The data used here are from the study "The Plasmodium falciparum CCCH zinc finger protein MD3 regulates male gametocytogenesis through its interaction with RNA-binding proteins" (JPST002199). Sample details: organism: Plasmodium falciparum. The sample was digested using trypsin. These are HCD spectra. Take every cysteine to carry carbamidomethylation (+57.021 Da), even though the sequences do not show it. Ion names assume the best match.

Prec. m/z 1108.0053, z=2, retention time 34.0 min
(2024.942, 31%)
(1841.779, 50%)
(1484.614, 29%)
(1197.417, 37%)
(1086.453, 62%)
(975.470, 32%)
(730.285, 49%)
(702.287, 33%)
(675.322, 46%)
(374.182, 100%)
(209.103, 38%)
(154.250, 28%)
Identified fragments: int. HA (209.10), y3 (374.18), y6 (675.32), a6 (702.29), b6 (730.29), b9 (1086.45)
Plausible peptides:
  SFDNEHLNEIQNVSDVHAF (tentative)
Measured neutral mass: 2213.996 Da